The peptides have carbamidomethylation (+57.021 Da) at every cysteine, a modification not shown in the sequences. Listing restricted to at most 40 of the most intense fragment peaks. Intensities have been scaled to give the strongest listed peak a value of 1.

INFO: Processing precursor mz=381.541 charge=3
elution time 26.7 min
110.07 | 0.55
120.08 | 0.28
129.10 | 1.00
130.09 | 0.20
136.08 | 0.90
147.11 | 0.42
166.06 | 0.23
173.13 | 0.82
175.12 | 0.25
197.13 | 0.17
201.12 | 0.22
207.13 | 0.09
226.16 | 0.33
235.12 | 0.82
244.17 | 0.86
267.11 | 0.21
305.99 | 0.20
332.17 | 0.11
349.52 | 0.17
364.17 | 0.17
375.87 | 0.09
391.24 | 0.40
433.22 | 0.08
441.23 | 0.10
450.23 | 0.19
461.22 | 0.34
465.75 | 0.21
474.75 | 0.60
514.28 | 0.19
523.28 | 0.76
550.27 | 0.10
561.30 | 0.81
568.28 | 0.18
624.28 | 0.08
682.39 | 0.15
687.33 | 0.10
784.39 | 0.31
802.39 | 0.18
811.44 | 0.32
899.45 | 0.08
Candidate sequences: {"PPHEYKFPK": "99%"}
Calculated mass: 1141.5920 Da | Share of listed intensity explained: 74% | From protein: Peptidylprolyl isomerase domain and WD repeat-containing protein 1 (PPWD1, Q96BP3) | Position in protein: 253-261 | Organism: Homo sapiens | Measured neutral mass: 1141.601 Da | Order not shown by the fragments: none
Peak labels: H immonium (110.07), F immonium (120.08), y1-H2O (129.10), y1-NH3 (130.09), Y immonium (136.08), y1 (147.11), internal PH-CO (207.13), y2-H2O (226.16), internal PH (235.12), y2 (244.17), internal HE (267.11), b3 (332.17), internal PHE (364.17), p-NH3^3+ (375.87), y3 (391.24), a4 (433.22), b7^2+ (450.23), b4 (461.22), y7-H2O^2+ (465.75), y7^2+ (474.75), y8-H2O^2+ (514.28), y8^2+ (523.28), internal EYKF (568.28), b5 (624.28), y5 (682.39), internal PHEYKF (802.39), y6 (811.44), b7 (899.45)

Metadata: The sample derives from Homo sapiens. Fragmentation: HCD.